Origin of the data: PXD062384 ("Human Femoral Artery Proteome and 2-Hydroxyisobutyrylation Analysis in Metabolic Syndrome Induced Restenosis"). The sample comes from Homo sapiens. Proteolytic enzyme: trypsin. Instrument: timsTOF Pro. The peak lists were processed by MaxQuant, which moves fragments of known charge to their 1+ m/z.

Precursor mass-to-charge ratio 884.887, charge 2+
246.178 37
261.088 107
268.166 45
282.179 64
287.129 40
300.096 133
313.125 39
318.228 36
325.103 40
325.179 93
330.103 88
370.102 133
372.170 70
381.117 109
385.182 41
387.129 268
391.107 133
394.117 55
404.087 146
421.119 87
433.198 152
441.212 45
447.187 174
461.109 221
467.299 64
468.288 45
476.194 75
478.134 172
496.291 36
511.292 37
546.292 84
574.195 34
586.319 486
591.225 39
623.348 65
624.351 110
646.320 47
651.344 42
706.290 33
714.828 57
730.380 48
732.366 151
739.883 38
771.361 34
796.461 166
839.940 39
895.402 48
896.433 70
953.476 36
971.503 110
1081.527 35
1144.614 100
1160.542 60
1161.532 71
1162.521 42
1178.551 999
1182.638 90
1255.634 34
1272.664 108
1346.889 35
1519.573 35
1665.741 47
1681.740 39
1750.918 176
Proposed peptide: N[-17.0265]YC[+57.0215]GLPGEYWLGNDK
ID confidence: moderate
Not ruled out: none
Interpreted peaks: y(10) at 1178.551 | b(4)-NH3 at 461.109 | int. PGEY at 447.187 | b(4) at 478.134 | y(6) at 732.366 | b(3)-NH3 at 404.087 | b(2) at 261.088 | b(3) at 421.119 | y(5) at 546.292 | y(10)-NH3 at 1161.532 | y(10)-H2O at 1160.542 | y(11) 2+ at 646.320 | int. GLP at 268.166 | b(5) at 591.225 | b(5)-NH3 at 574.195